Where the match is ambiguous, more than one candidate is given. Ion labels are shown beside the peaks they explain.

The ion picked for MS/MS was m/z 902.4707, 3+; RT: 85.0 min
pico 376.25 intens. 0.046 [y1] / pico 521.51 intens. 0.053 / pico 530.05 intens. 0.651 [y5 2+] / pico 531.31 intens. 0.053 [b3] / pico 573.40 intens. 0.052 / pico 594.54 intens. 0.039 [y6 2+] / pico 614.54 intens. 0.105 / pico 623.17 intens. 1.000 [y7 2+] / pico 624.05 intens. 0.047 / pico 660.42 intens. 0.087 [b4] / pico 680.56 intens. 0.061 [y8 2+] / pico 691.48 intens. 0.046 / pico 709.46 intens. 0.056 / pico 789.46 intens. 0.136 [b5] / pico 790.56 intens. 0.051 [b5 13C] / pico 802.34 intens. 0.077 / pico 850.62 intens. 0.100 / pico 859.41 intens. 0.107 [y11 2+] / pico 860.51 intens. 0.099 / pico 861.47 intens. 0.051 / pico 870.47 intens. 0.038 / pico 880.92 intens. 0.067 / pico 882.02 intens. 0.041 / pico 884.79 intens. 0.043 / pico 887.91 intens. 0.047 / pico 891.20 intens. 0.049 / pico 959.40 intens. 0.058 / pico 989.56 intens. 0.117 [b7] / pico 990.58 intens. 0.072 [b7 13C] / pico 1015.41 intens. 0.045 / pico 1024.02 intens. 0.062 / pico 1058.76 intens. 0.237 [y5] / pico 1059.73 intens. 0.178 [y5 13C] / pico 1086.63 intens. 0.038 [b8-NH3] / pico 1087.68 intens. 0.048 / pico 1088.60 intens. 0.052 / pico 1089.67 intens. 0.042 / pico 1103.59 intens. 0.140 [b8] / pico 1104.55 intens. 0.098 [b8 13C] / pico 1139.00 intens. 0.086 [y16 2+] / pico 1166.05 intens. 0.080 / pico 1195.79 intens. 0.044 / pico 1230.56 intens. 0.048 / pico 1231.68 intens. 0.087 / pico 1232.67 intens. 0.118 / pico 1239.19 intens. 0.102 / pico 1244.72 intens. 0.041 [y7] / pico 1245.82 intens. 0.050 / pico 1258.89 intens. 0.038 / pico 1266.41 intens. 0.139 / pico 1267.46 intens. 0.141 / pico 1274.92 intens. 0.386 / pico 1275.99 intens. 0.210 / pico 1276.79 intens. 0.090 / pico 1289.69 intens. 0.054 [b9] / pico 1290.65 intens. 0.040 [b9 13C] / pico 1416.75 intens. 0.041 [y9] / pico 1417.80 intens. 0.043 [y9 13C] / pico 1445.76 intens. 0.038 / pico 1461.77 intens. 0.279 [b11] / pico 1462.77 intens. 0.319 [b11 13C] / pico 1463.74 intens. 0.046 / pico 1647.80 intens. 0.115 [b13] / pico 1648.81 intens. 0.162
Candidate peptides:
* [+229.1629]-SLTEEAENWGDGEPNNK[+229.1629]K[+229.1629], 99%
Error: -0.4 ppm
Intensity explained: 57%
Bonds covered: 12 of 17
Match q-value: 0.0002
Taxon: Homo sapiens
Measured neutral mass: 2704.390 Da

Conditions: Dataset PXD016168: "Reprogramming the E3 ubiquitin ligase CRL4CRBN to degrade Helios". Sample organism: Homo sapiens. Experimental condition: run type: fraction series; strain: Jurkat; material: cells; health: T-cell acute lymphoblastic leukemia cell line; time: 4 hours; tmt channels: vehicle (DMSO) x3, ALV1 1 µM, ALV2 1 µM; fraction: 24. Enzymatic digestion was performed using trypsin. Acquisition details: instrument Orbitrap Fusion Lumos, fragmentation CID. Fragment m/z values are accurate only to about 0.5.